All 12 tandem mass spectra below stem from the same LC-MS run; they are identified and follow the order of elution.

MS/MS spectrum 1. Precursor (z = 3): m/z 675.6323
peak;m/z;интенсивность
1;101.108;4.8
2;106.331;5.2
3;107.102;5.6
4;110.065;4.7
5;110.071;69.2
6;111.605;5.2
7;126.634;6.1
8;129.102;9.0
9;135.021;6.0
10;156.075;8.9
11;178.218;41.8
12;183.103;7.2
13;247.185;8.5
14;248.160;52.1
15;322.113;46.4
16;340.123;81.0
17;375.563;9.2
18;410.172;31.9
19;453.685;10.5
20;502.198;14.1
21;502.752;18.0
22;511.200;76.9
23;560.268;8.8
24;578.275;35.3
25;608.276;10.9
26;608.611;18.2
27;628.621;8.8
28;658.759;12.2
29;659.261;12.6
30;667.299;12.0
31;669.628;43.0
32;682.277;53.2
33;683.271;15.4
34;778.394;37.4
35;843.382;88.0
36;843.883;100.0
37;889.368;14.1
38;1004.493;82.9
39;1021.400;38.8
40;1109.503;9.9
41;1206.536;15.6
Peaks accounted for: 101.108 (imm(K)) | 110.071 (imm(H)) | 129.102 (y1-H2O+) | 248.160 (y2+) | 322.113 (b3-H2O+) | 340.123 (b3+) | 410.172 (b8++) | 453.685 (b9++) | 502.198 (b10-H2O++) | 502.752 (y10++) | 511.200 (b10++) | 560.268 (y11++) | 578.275 (y6+) | 608.276 (y18+++) | 608.611 (y18+++ isotope) | 658.759 (b13-H2O++) | 659.261 (b13-H2O++ isotope) | 669.628 (p-H2O+++) | 682.277 (b7+) | 683.271 (b7+ isotope) | 778.394 (y8+) | 843.382 (y17++) | 843.883 (y17++ isotope) | 889.368 (b18++) | 1004.493 (y10+) | 1021.400 (b10+) | 1206.536 (y12+)
Top candidate: SDHPSSAHSDPESLGGTDTK (90%)

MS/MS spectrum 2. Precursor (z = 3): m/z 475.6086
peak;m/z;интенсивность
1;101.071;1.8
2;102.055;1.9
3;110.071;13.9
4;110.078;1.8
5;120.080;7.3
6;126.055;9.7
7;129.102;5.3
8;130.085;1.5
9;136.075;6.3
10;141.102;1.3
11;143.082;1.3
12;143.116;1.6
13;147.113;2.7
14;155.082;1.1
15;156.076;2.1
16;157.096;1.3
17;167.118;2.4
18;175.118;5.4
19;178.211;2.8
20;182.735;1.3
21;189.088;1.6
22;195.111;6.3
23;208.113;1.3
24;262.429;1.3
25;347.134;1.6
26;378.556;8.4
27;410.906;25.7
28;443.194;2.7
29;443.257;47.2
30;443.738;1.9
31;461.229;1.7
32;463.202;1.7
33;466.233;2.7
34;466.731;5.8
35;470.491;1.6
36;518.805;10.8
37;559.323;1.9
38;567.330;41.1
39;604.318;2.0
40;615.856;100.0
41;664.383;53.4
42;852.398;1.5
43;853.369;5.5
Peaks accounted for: 101.071 (imm(Q)) | 167.118 (a2+) | 175.118 (y1+) | 195.111 (b2+) | 378.556 (y10+++) | 410.906 (y11+++) | 443.257 (y12+++) | 518.805 (y9++) | 567.330 (y10++) | 615.856 (y11++) | 664.383 (y12++)
Top candidate: PPPPPLRQAPQAR (90%)

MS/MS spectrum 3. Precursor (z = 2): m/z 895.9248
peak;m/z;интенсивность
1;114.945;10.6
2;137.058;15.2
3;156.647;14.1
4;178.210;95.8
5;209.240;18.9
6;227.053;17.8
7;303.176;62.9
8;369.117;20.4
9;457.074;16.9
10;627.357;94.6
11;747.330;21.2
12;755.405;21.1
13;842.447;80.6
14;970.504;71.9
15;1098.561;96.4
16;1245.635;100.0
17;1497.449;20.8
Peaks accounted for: 303.176 (y2+) | 627.357 (y6+) | 755.405 (y7+) | 842.447 (y8+) | 970.504 (y9+) | 1098.561 (y10+) | 1245.635 (y11+)
Top candidate: GSENSAFQQSQGPAVQR (90%)

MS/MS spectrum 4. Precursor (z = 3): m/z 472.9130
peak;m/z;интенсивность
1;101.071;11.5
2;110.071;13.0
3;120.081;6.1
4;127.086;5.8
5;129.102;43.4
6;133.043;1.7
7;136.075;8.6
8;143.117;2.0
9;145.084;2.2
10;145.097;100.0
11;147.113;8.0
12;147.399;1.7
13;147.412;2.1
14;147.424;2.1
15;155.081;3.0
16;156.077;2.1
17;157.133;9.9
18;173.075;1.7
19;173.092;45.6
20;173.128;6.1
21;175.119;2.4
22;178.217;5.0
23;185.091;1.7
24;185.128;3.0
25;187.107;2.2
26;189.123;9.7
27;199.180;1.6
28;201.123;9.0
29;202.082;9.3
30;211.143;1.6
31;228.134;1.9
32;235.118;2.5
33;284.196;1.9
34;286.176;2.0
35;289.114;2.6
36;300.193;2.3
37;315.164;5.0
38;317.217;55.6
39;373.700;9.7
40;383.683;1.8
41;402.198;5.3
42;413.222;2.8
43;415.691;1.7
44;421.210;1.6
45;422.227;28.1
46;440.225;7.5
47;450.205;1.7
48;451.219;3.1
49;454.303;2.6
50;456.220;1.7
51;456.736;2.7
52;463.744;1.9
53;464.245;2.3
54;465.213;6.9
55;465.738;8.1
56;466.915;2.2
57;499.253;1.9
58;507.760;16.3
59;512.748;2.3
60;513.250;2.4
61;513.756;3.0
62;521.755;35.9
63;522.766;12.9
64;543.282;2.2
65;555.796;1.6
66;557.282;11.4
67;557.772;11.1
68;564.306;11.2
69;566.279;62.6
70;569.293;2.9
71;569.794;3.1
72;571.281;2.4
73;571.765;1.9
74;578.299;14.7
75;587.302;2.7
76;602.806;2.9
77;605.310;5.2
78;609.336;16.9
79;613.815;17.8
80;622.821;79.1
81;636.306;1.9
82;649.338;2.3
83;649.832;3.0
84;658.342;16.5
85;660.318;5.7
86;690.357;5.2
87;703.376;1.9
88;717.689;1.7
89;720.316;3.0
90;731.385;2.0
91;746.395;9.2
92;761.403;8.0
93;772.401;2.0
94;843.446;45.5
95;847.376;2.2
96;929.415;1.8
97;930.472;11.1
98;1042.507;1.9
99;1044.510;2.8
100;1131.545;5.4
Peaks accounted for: 110.071 (imm(H)) | 136.075 (imm(Y)) | 145.097 (a2+) | 155.081 (b2-H2O+) | 173.092 (b2+) | 173.128 (int LS-CO) | 185.091 (int SP) | 185.128 (y2-H2O+) | 201.123 (int LS) | 202.082 (int SN) | 235.118 (int PH) | 286.176 (b3+) | 289.114 (int SNS) | 315.164 (int LSN) | 373.700 (y6++) | 402.198 (int LSNS) | 413.222 (y7-H2O++) | 422.227 (y7++) | 456.736 (y8-H2O++) | 465.738 (y8++) | 466.915 (p-H2O+++) | 513.756 (y9-H2O++) | 522.766 (y9++) | 557.282 (y10-H2O++) | 557.772 (y10-NH3++) | 566.279 (y10++) | 609.336 (y5+) | 613.815 (y11-H2O++) | 622.821 (y11++) | 649.338 (y12-H2O++) | 649.832 (y12-NH3++) | 658.342 (y12++) | 746.395 (y6+) | 843.446 (y7+) | 930.472 (y8+) | 1044.510 (y9+) | 1131.545 (y10+)
Top candidate: TALSNSPHSRYLA (99%)

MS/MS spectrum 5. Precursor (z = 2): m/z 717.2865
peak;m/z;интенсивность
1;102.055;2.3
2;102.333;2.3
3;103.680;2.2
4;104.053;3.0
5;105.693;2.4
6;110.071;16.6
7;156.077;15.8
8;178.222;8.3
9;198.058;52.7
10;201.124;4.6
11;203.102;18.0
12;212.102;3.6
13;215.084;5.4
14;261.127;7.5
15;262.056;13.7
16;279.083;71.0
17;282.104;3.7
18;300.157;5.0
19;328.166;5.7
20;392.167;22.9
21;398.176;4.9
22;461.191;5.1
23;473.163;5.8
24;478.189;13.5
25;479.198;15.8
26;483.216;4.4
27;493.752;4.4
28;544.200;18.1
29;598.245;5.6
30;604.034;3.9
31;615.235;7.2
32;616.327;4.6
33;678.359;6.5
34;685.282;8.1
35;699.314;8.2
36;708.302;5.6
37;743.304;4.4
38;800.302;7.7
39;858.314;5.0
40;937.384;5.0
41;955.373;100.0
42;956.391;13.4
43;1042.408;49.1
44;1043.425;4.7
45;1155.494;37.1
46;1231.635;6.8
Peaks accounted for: 104.053 (imm(M)) | 110.071 (imm(H)) | 156.077 (y1+) | 201.124 (int LS) | 215.084 (b2-CH4SO+) | 261.127 (int M[Oxidation]L) | 279.083 (b2+) | 328.166 (b3-CH4SO+) | 392.167 (b3+) | 461.191 (b4-H2O+) | 473.163 (y4+) | 478.189 (y9++) | 479.198 (b4+) | 483.216 (int PDQAA) | 544.200 (y5+) | 598.245 (int PDQAAD) | 615.235 (y6+) | 685.282 (p-CH4SO++) | 743.304 (y7+) | 858.314 (y8+) | 955.373 (y9+) | 956.391 (y9+ isotope) | 1042.408 (y10+) | 1043.425 (y10+ isotope) | 1155.494 (y11+)
Top candidate: MM[Oxidation]LSPDQAADSDH (85%) or M[Oxidation]MLSPDQAADSDH (10%)

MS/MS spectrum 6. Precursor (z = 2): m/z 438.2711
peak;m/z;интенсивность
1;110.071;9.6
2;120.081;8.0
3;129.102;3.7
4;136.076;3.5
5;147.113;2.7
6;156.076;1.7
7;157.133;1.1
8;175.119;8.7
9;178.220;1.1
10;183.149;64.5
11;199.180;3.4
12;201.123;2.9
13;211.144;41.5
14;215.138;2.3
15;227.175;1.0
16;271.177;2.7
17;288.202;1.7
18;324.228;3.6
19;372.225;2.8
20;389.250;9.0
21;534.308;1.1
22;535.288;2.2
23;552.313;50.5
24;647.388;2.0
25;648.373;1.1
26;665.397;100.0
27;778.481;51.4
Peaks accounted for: 136.076 (imm(Y)) | 175.119 (y1+) | 183.149 (a2+) | 199.180 (int LI-CO) | 211.144 (b2+) | 215.138 (int TL) | 227.175 (int LI) | 271.177 (y2-NH3+) | 288.202 (y2+) | 324.228 (b3+) | 372.225 (y3-NH3+) | 389.250 (y3+) | 534.308 (y4-H2O+) | 535.288 (y4-NH3+) | 552.313 (y4+) | 647.388 (y5-H2O+) | 648.373 (y5-NH3+) | 665.397 (y5+) | 778.481 (y6+)
Top candidate: PLIYTLR (90%) or PIIYTLR (5%)

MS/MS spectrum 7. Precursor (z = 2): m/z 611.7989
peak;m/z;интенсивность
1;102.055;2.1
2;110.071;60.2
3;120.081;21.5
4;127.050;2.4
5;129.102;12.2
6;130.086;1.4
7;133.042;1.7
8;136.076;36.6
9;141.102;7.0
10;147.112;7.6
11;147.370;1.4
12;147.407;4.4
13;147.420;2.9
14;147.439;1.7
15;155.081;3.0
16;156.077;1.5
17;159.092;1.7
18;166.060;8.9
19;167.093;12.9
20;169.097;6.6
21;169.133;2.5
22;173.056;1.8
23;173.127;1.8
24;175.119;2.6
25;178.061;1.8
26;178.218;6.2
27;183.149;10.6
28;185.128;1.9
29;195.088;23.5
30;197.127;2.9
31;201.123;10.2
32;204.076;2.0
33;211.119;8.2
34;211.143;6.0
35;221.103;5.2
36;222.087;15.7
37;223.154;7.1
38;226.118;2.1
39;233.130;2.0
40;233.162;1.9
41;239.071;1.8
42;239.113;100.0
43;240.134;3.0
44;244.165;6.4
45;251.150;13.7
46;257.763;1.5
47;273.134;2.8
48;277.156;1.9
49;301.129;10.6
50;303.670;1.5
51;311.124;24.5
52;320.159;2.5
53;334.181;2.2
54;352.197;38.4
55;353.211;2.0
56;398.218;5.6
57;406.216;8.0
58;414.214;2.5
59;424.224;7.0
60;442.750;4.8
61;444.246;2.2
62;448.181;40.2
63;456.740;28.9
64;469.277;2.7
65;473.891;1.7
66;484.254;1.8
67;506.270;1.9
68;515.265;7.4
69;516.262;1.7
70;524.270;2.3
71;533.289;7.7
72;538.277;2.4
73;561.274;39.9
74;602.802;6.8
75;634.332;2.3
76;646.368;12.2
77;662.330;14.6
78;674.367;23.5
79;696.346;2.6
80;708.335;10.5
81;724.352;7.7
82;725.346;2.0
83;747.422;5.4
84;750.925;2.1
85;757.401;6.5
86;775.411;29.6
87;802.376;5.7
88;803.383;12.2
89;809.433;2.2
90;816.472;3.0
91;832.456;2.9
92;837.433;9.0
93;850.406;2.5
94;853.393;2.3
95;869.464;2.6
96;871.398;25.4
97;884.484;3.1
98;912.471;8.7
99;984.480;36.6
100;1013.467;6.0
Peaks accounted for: 102.055 (imm(E)) | 110.071 (imm(H)) | 120.081 (imm(F)) | 136.076 (imm(Y)) | 211.119 (a2+) | 221.103 (b2-H2O+) | 223.154 (int HL-CO) | 239.113 (b2+) | 251.150 (int HL) | 273.134 (int HY-CO) | 277.156 (int LY) | 301.129 (int HY) | 311.124 (y2+) | 352.197 (b3+) | 398.218 (int FLH) | 414.214 (int HLY) | 424.224 (int LYF) | 448.181 (y3+) | 456.740 (b7++) | 515.265 (b4+) | 516.262 (b4+ isotope) | 538.277 (b8++) | 561.274 (int HLYF) | 634.332 (a5+) | 662.330 (b5+) | 708.335 (y5+) | 747.422 (a6+) | 757.401 (b6-H2O+) | 775.411 (b6+) | 853.393 (y6-H2O+) | 871.398 (y6+) | 884.484 (a7+) | 912.471 (b7+) | 984.480 (y7+)
Top candidate: THLYFLHYE (99%)

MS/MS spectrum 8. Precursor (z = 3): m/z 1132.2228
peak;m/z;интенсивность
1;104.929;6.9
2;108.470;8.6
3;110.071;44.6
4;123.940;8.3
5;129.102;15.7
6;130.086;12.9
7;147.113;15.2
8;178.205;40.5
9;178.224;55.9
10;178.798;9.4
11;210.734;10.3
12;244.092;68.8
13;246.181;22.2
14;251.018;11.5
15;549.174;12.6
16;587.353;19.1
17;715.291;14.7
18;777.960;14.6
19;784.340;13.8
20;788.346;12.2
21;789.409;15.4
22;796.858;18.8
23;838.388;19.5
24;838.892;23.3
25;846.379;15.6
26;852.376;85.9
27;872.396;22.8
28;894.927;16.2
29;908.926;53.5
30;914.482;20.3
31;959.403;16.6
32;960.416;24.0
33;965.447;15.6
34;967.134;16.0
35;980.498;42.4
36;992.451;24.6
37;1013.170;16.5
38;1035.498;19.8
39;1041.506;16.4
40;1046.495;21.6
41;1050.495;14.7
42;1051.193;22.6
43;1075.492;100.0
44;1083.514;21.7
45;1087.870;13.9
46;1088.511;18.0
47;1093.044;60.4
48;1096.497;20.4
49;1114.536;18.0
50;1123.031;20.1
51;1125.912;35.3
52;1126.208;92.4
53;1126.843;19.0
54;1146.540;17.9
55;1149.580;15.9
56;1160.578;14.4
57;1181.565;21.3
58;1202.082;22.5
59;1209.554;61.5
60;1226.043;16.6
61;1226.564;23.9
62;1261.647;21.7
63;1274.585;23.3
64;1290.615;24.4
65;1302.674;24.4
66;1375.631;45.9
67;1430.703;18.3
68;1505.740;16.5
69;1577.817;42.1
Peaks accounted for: 110.071 (imm(H)) | 129.102 (y1-H2O+) | 130.086 (y1-NH3+) | 147.113 (y1+) | 244.092 (b2+) | 246.181 (y2+) | 587.353 (y5+) | 789.409 (y13++) | 852.376 (b15++) | 872.396 (b8+) | 908.926 (b16++) | 914.482 (y15++) | 959.403 (b9+) | 960.416 (b9+ isotope) | 1013.170 (y26+++) | 1035.498 (y17-H2O++) | 1046.495 (b18++) | 1088.511 (b19-NH3++) | 1093.044 (y18++) | 1096.497 (b10+) | 1125.912 (p-H2O+++) | 1126.208 (p-NH3+++) | 1149.580 (y19++) | 1181.565 (a11+) | 1209.554 (b11+) | 1226.043 (b21++) | 1226.564 (b21++ isotope) | 1261.647 (y21++) | 1302.674 (y11+) | 1430.703 (y12+) | 1577.817 (y13+)
Top candidate: DQLGSSFHSHLPEMHIFQTEEKIDNQVVK selected as M+1 (99%)

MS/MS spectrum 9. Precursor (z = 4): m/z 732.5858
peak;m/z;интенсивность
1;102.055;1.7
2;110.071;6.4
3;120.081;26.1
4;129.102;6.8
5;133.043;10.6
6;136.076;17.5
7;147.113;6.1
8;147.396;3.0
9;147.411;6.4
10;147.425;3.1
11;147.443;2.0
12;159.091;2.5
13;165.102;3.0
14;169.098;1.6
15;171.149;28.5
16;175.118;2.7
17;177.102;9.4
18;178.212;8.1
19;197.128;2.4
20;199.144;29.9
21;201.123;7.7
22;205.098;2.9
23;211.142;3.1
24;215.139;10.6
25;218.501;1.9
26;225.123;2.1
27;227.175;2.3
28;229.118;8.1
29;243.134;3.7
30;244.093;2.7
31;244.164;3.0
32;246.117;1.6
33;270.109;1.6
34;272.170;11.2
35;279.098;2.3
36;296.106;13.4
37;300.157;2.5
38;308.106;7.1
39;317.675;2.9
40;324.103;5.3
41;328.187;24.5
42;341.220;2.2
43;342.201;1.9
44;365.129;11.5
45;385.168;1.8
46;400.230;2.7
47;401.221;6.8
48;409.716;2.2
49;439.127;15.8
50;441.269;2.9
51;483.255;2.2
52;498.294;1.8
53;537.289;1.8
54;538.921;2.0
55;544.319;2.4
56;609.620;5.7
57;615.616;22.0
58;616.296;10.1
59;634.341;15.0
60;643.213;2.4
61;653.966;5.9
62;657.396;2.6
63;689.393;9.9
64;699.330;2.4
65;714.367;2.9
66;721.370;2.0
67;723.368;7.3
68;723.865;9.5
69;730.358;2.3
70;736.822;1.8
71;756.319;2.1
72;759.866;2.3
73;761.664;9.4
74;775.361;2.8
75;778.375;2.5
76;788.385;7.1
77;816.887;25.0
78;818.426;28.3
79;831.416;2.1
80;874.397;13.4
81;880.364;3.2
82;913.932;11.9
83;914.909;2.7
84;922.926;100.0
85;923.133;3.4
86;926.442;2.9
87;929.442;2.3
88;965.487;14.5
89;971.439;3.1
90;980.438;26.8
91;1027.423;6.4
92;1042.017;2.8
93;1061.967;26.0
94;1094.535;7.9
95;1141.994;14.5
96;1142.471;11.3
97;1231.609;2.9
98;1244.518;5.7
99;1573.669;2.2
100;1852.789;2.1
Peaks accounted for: 102.055 (imm(E)) | 110.071 (imm(H)) | 120.081 (imm(F)) | 133.043 (imm(C(cam))) | 136.076 (imm(Y)) | 159.091 (imm(W)) | 171.149 (a2+) | 175.118 (y1+) | 177.102 (int GF-CO) | 199.144 (b2+) | 201.123 (int VE-CO) | 205.098 (int GF) | 215.139 (int EL-CO) | 225.123 (int EL-H2O) | 229.118 (int VE) | 243.134 (int EL) | 270.109 (int PDG) | 272.170 (y2+) | 279.098 (int YD) | 296.106 (int C[Carbamidomethyl]Y-CO) | 300.157 (int ELG) | 308.106 (int FC[Carbamidomethyl]) | 317.675 (y5++) | 324.103 (int C[Carbamidomethyl]Y) | 328.187 (b3+) | 342.201 (int VEL) | 365.129 (int GFC[Carbamidomethyl]) | 400.230 (y3+) | 409.716 (y7++) | 439.127 (int C[Carbamidomethyl]YD) | 441.269 (b4+) | 483.255 (y8++) | 498.294 (b5+) | 537.289 (y4+) | 615.616 (y16+++) | 616.296 (y10++) | 634.341 (y5+) | 653.966 (y17+++) | 721.370 (y6+) | 759.866 (y12++) | 761.664 (y19+++) | 788.385 (y13++) | 816.887 (y14++) | 818.426 (y7+) | 874.397 (y15++) | 913.932 (y16-H2O++) | 922.926 (y16++) | 965.487 (y8+) | 971.439 (y17-H2O++) | 980.438 (y17++) | 1061.967 (y18++) | 1094.535 (y9+) | 1141.994 (y19++) | 1231.609 (y10+)
Top candidate: VVELGFC[Carbamidomethyl]YDPDGGTWHEFPSPHQPR (99%)

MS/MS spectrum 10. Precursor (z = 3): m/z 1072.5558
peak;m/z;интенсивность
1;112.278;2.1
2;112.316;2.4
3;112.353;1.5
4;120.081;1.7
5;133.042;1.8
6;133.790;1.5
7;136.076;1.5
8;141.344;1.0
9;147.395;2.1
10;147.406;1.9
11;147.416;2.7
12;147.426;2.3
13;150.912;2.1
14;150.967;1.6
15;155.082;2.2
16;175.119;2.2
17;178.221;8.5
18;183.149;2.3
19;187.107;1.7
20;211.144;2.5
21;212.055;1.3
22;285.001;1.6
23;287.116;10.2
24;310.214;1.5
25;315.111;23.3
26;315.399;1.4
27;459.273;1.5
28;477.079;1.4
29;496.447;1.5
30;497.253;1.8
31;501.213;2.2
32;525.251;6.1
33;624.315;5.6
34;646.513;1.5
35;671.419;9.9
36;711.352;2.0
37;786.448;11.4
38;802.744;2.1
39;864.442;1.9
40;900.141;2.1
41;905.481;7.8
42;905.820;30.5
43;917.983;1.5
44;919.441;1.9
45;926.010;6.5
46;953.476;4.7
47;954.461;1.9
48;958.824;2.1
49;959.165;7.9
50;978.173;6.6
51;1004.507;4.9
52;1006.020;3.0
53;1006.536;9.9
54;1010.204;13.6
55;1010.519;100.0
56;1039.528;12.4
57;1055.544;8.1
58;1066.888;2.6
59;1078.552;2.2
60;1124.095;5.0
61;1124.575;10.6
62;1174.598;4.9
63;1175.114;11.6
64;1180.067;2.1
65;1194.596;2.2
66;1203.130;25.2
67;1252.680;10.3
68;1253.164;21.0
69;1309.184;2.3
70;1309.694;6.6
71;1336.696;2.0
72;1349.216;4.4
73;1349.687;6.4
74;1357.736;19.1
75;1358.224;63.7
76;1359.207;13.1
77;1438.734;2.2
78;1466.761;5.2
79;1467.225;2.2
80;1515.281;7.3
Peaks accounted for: 133.042 (imm(C(cam))) | 175.119 (y1+) | 187.107 (b2+) | 310.214 (int PIV) | 315.111 (int PGC[Carbamidomethyl]) | 459.273 (y4+) | 501.213 (b5+) | 525.251 (int PGC[Carbamidomethyl]PI) | 624.315 (int PGC[Carbamidomethyl]PIV) | 671.419 (y6+) | 711.352 (b7+) | 786.448 (y7+) | 926.010 (y16++) | 1006.020 (y17++) | 1006.536 (y17++ isotope) | 1055.544 (y18++) | 1124.095 (y19++) | 1174.598 (y20++) | 1175.114 (y20++ isotope) | 1194.596 (y21-NH3++) | 1203.130 (y21++) | 1252.680 (y22++) | 1253.164 (y22++ isotope) | 1309.184 (y23++) | 1309.694 (y23++ isotope) | 1349.216 (y24-NH3++) | 1357.736 (y24++) | 1358.224 (y24++ isotope)
Top candidate: VSPGC[Carbamidomethyl]PIVGTHVC[Carbamidomethyl]PVRVQQEIDDVIGQVR selected as M+1 (90%)

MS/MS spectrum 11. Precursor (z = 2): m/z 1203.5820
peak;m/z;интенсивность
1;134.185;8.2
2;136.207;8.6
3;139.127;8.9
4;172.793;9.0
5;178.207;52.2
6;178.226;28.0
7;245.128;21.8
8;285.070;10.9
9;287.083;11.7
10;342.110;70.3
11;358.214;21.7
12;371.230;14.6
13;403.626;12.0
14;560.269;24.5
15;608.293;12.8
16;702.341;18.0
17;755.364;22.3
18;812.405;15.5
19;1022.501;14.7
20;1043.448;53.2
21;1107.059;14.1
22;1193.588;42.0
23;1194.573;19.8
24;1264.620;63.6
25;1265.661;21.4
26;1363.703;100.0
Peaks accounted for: 245.128 (int PF) | 342.110 (y2+) | 358.214 (int PFL) | 560.269 (int PFLSD) | 608.293 (b5+) | 755.364 (b6+) | 812.405 (b7+) | 1043.448 (y9+) | 1193.588 (b11+) | 1194.573 (p-H2O++) | 1264.620 (b12+) | 1363.703 (b13+)
Top candidate: VIEEHFGPNAVAVPFLSDAAC[Carbamidomethyl]Y (90%)

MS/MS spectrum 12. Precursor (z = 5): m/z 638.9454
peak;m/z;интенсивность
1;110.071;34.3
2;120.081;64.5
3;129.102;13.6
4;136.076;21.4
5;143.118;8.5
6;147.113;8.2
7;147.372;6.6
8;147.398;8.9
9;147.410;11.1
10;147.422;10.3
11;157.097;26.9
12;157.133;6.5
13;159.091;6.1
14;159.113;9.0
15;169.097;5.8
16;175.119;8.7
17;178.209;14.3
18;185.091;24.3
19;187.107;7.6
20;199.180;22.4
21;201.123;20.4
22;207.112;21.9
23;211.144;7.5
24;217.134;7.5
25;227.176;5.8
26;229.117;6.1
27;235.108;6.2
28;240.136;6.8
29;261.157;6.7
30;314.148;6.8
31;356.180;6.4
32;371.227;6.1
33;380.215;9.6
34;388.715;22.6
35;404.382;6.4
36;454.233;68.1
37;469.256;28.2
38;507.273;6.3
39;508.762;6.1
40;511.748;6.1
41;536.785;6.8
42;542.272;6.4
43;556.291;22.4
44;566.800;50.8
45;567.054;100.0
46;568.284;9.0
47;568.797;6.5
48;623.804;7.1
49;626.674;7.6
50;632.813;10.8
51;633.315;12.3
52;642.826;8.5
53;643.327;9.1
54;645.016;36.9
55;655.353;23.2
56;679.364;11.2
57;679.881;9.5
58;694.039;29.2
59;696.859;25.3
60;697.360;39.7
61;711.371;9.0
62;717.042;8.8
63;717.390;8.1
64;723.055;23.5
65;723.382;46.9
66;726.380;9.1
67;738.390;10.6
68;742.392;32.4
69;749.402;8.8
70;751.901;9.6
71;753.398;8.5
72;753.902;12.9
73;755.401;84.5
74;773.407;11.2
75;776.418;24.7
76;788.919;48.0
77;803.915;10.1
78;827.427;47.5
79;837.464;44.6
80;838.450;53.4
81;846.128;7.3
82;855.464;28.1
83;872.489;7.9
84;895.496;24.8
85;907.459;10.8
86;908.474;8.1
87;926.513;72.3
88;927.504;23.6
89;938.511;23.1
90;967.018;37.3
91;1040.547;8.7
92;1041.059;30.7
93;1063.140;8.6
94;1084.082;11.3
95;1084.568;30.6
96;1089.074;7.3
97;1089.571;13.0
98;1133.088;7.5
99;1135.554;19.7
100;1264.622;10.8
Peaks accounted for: 110.071 (imm(H)) | 120.081 (imm(F)) | 157.097 (int PS-CO) | 159.113 (a2+) | 169.097 (b2-H2O+) | 175.119 (y1+) | 185.091 (int PS) | 187.107 (b2+) | 201.123 (int LS) | 207.112 (int SF-CO) | 229.117 (int LD) | 235.108 (int SF) | 261.157 (int IF) | 371.227 (int LKE) | 388.715 (y6++) | 454.233 (y7++) | 469.256 (y3+) | 511.748 (y8++) | 542.272 (b5+) | 568.284 (y9++) | 623.804 (y10-H2O++) | 632.813 (y10++) | 633.315 (y10++ isotope) | 645.016 (y17+++) | 655.353 (b6+) | 694.039 (y18+++) | 696.859 (y11++) | 697.360 (y11++ isotope) | 723.055 (y19+++) | 723.382 (y19+++ isotope) | 742.392 (b7+) | 753.398 (y12++) | 753.902 (y12++ isotope) | 755.401 (y20+++) | 776.418 (y6+) | 788.919 (y13++) | 837.464 (b8-H2O+) | 838.450 (y14++) | 855.464 (b8+) | 907.459 (y7+) | 908.474 (y7+ isotope) | 926.513 (b9+) | 927.504 (b9+ isotope) | 938.511 (y16++) | 967.018 (y17++) | 1040.547 (y18++) | 1041.059 (y18++ isotope) | 1084.082 (y19++) | 1084.568 (y19++ isotope) | 1135.554 (y9+) | 1264.622 (y10+)
Top candidate: VSFAHLSLAPSFGSLVALKELDMHGIFFR selected as M+1 (99%)

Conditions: Conditions of this sample: run type: standard; material: synthetic tryptic peptide pool. Peptides were fragmented with HCD and the spectra were recorded on Orbitrap Fusion ETD. These are synthetic peptides, not a digest.